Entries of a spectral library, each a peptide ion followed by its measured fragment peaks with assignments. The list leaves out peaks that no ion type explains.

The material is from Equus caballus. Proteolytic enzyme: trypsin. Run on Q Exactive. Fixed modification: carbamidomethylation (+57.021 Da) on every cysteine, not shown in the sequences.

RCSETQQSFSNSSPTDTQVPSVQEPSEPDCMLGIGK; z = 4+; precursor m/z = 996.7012
147.113  318 "y1", 157.097  326 "internal SP-CO", 159.113  103 "y3 2+", 167.082  927 "internal SP-H2O", 185.092  595 "internal SP", 186.124  196 "y2-H2O", 202.083  139 "internal SN", 204.134  998 "y2",
213.087  194 "internal PD", 217.082  194 "internal SE", 228.135  195 "internal QV", 230.113  334 "internal TQ", 240.098  378 "internal QE-H2O", 258.109  418 "internal QE", 266.150  356 "internal VPS-H2O", 284.161  278 "internal VPS",
296.124  690 "internal PTD-H2O", 314.134  565 "internal PTD", 373.118  306 "internal PDC", 374.240  672 "y4", 412.219  509 "internal QVPS", 415.183  109 "internal PTDT", 487.324  302 "y5", 533.214  268 "b4",
541.262  595 "internal PSVQE", 543.241  463 "internal PTDTQ", 617.243  269 "internal PDCML", 634.262  278 "b5", 642.310  478 "internal PTDTQV", 762.320  508 "b6", 778.395  305 "y7", 890.380  384 "b7",
959.400  217 "b8-H2O", 977.409  320 "b8", 990.478  938 "y9", 1124.478  420 "b9", 1303.600  999 "y12", 1325.553  225 "b11", 1412.577  194 "b12", 1499.613  482 "b13"
How sure: near certain, 99%

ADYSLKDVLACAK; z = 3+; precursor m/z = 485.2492
130.086  167 "y1-NH3", 133.043  93 "immonium C(cam)", 136.076  999 "immonium Y", 147.113  222 "y1", 159.076  217 "a2", 187.071  156 "b2", 200.140  55 "y2-H2O", 201.123  55 "y2-NH3",
218.150  246 "y2", 328.186  41 "internal DVL", 345.160  49 "internal LAC", 348.120  75 "internal DYS-H2O", 366.130  53 "internal DYS", 378.180  209 "y3", 444.245  40 "internal SLKD", 449.218  330 "y4",
562.301  169 "y5", 661.368  83 "y6", 776.398  191 "y7", 793.373  62 "b7", 904.491  105 "y8"
How sure: near certain, 99%